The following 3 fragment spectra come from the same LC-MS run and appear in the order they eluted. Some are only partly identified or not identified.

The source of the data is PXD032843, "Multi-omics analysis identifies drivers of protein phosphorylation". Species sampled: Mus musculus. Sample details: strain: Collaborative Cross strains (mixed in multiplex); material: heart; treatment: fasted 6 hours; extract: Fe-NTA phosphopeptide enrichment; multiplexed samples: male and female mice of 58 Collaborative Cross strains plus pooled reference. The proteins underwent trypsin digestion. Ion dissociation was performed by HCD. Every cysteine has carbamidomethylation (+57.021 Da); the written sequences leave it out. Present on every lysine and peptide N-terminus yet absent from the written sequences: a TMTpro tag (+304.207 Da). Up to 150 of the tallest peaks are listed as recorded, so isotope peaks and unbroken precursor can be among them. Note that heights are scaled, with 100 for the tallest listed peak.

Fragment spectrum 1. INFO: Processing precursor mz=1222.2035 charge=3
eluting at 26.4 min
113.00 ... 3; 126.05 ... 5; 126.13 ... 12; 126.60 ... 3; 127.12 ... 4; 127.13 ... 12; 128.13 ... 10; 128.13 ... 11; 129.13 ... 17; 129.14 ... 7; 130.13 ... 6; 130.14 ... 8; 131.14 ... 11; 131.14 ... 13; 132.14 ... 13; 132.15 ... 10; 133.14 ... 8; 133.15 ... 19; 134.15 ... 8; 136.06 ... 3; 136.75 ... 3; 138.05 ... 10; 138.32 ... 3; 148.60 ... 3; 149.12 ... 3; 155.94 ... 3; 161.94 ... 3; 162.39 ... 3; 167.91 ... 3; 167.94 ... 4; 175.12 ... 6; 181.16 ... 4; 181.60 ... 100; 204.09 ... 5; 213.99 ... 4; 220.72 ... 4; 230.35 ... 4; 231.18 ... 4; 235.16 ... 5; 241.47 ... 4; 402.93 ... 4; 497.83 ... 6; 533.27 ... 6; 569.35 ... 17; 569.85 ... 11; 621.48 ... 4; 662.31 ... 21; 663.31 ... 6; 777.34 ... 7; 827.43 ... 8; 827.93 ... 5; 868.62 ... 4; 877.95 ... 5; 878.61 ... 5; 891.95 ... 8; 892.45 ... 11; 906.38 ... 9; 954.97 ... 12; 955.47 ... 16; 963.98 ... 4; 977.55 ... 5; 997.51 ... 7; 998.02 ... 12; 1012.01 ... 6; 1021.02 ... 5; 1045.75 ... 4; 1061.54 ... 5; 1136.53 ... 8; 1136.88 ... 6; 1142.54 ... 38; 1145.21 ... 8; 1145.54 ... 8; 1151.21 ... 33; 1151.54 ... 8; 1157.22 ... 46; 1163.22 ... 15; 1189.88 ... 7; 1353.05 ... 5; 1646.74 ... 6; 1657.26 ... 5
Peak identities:
m/z 175.12: y1 +R
m/z 533.27: y4 +EQT
m/z 662.31: y5 +E
m/z 777.34: y6 +D
m/z 906.38: y7 +E
m/z 569.35: b4^2+
m/z 827.43: b8^2+
m/z 891.95: b9^2+ +E
m/z 954.97: b11-98^2+
m/z 126.13: reporter ion
m/z 127.12: reporter ion
m/z 127.13: reporter ion
m/z 128.13: reporter ion
m/z 128.13: reporter ion
m/z 129.13: reporter ion
m/z 129.14: reporter ion
m/z 130.13: reporter ion
m/z 130.14: reporter ion
m/z 131.14: reporter ion
m/z 131.14: reporter ion
m/z 132.14: reporter ion
m/z 132.15: reporter ion
m/z 133.14: reporter ion
m/z 133.15: reporter ion
m/z 134.15: reporter ion
m/z 569.85: b4^2+ 13C
m/z 663.31: y5 13C
m/z 827.93: b8^2+ 13C
m/z 892.45: b9^2+ 13C
m/z 955.47: b11-98^2+ 13C
Suggested sequence: KREDEEEEEGS(ph)IVNGS(ph)TTEDEEQTR
Conf.: very weak
Could also be: KREDEEEEEGSIVNGS(ph)TT(ph)EDEEQTR, very weak; KREDEEEEEGSIVNGS(ph)T(ph)TEDEEQTR, very weak; KREDEEEEEGS(ph)IVNGSTT(ph)EDEEQTR, very weak
The site of the modification is ambiguous.
Precursor neutral mass: 3663.589 Da

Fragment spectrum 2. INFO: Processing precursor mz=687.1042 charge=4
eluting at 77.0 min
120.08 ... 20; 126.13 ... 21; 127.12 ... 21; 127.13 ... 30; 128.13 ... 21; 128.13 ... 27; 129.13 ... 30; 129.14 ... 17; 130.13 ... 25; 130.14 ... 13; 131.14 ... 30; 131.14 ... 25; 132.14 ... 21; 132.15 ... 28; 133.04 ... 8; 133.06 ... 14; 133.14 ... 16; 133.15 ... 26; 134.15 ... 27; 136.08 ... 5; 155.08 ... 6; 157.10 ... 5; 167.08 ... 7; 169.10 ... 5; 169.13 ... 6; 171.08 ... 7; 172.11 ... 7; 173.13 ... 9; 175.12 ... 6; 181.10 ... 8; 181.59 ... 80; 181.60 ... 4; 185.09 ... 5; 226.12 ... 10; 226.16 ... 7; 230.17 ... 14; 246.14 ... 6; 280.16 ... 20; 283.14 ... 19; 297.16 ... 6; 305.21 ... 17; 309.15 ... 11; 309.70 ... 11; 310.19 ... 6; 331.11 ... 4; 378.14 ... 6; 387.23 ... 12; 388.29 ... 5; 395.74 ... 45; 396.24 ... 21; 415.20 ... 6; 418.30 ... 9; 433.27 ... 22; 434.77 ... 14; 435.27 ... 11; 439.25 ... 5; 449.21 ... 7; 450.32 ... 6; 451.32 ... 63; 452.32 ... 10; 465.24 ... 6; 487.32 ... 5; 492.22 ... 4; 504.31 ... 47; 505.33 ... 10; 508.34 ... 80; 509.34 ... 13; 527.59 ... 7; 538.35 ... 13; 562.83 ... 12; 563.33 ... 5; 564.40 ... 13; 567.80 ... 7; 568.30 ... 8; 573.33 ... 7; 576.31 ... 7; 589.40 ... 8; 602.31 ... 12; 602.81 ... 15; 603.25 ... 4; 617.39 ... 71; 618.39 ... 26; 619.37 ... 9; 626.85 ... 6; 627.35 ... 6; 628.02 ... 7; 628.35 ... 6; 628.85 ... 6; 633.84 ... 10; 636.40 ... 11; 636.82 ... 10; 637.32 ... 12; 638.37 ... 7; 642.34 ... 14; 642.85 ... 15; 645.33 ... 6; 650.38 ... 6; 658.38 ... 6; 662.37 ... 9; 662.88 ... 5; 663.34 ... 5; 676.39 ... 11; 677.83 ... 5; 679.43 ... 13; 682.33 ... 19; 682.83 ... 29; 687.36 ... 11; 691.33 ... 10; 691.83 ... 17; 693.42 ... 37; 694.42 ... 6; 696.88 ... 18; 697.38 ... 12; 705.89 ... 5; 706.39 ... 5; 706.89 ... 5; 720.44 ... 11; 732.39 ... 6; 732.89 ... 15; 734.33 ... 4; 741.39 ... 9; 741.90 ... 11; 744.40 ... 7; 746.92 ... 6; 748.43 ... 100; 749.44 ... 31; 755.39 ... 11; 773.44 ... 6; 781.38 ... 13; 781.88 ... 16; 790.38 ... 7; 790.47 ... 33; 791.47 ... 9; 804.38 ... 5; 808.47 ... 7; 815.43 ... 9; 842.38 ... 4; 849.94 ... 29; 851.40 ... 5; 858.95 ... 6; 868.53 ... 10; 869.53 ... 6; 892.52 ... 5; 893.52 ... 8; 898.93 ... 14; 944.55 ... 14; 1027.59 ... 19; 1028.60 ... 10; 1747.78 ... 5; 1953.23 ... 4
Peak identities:
m/z 451.32: y1 +K
m/z 226.16: y1^2+
m/z 508.34: y2 +G
m/z 636.40: y3 +Q
m/z 693.42: y4 +G
m/z 790.47: y5 +P
m/z 395.74: y5^2+
m/z 439.25: y6^2+ +S
m/z 433.27: b1 +Q
m/z 504.31: b2 +A
m/z 617.39: b3 +L
m/z 748.43: b4 +M
m/z 944.55: b6 +PV
m/z 619.37: y3-17
m/z 310.19: y3-17^2+
m/z 676.39: y4-17
m/z 773.44: y5-17
m/z 387.23: y5-17^2+
m/z 1027.59: b7-98
m/z 589.40: a3
m/z 720.44: a4
m/z 155.08: int(PG)
m/z 157.10: int(SP-28)
m/z 167.08: int(SP-18)
m/z 185.09: int(SP)
m/z 226.12: int(PQ)
m/z 283.14: int(PGQ)
m/z 297.16: int(PQA)
m/z 378.14: int(PVT(ph))
m/z 603.25: int(PVT(ph)PQ)
m/z 133.04: imm(C(cam))
m/z 305.21: whole tag
m/z 126.13: reporter ion
m/z 127.12: reporter ion
m/z 127.13: reporter ion
m/z 128.13: reporter ion
m/z 128.13: reporter ion
m/z 129.13: reporter ion
m/z 129.14: reporter ion
m/z 130.13: reporter ion
m/z 130.14: reporter ion
m/z 131.14: reporter ion
m/z 131.14: reporter ion
m/z 132.14: reporter ion
m/z 132.15: reporter ion
m/z 133.14: reporter ion
m/z 133.15: reporter ion
m/z 134.15: reporter ion
m/z 396.24: y5^2+ 13C
m/z 452.32: y1 13C
m/z 509.34: y2 13C
m/z 618.39: b3 13C
m/z 694.42: y4 13C
m/z 749.44: b4 13C
m/z 791.47: y5 13C
m/z 1028.60: b7-98 13C
Suggested sequence: QALMPVT(ph)PQASVCTSPGQGK
Conf.: very strong
Modifications: phosphorylation on T7; Precursor neutral mass: 2744.388 Da

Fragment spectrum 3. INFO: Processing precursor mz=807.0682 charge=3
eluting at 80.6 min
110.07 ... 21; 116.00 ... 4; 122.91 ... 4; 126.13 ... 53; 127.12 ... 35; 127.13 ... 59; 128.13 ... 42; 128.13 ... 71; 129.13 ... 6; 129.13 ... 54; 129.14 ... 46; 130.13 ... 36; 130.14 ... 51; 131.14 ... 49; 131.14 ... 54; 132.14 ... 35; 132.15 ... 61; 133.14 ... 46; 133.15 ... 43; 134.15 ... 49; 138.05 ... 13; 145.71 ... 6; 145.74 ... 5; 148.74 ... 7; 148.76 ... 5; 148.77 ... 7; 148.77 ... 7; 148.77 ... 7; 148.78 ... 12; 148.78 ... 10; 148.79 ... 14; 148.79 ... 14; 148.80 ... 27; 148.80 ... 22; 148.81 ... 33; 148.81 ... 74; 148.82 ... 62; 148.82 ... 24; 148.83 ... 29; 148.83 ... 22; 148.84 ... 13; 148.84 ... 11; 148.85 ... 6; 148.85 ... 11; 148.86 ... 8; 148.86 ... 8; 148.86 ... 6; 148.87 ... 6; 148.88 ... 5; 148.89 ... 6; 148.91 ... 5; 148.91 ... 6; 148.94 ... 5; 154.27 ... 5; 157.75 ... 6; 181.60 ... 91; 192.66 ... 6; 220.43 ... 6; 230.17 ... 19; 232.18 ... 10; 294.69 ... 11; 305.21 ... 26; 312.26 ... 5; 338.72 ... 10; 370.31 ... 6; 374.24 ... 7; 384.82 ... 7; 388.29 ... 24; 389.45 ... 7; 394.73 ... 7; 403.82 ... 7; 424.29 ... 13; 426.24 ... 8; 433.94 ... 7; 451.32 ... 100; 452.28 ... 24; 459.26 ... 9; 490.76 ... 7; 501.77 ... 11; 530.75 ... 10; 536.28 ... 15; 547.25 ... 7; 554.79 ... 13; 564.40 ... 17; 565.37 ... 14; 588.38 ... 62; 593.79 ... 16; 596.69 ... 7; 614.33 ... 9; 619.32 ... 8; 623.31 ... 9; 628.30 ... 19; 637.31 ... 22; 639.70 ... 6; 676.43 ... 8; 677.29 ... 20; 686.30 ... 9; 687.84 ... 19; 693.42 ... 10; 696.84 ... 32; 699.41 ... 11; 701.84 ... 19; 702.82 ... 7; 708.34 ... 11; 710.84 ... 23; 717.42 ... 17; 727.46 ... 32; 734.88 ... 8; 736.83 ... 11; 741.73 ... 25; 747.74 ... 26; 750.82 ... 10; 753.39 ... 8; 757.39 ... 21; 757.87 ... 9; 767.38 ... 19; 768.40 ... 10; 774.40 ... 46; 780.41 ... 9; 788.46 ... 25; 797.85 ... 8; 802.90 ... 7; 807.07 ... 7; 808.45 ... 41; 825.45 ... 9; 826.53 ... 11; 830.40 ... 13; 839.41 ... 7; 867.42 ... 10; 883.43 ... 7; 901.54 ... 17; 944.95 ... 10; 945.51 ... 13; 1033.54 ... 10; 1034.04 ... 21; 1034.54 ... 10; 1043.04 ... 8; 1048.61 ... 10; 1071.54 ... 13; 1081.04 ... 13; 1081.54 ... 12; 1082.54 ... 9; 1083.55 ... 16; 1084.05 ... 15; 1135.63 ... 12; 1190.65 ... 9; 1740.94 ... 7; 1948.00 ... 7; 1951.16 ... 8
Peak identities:
m/z 451.32: y1 +K
m/z 588.38: y2 +H
m/z 294.69: y2^2+
m/z 717.42: y3 +E
m/z 788.46: y4 +A
m/z 394.73: y4^2+
m/z 901.54: y5 +L
m/z 1048.61: y6 +F
m/z 1135.63: y7 +S
m/z 452.28: b1 +F
m/z 565.37: b2 +L
m/z 693.42: b3 +Q
m/z 945.51: b5 +DH
m/z 501.77: b6^2+ +G
m/z 686.30: b9^2+ +S(ph)DS
m/z 699.41: y3-18
m/z 757.39: y11-98^2+
m/z 1071.54: b7-98
m/z 536.28: b7-98^2+
m/z 593.79: b8-98^2+
m/z 637.31: b9-98^2+
m/z 677.29: b9-18^2+
m/z 710.84: b10-98^2+
m/z 750.82: b10-18^2+
m/z 767.38: b11-98^2+
m/z 802.90: b12-98^2+
m/z 867.42: b13-98^2+
m/z 424.29: a1
m/z 774.40: p-98^3+
m/z 807.07: p^3+
m/z 110.07: imm(H)
m/z 305.21: whole tag
m/z 126.13: reporter ion
m/z 127.12: reporter ion
m/z 127.13: reporter ion
m/z 128.13: reporter ion
m/z 128.13: reporter ion
m/z 129.13: reporter ion
m/z 129.13: reporter ion
m/z 129.14: reporter ion
m/z 130.13: reporter ion
m/z 130.14: reporter ion
m/z 131.14: reporter ion
m/z 131.14: reporter ion
m/z 132.14: reporter ion
m/z 132.15: reporter ion
m/z 133.14: reporter ion
m/z 133.15: reporter ion
m/z 134.15: reporter ion
Suggested sequence: FLQDHGS(ph)DSFLAEHK
Conf.: very strong
Modifications: phosphorylation on S7; Precursor neutral mass: 2418.183 Da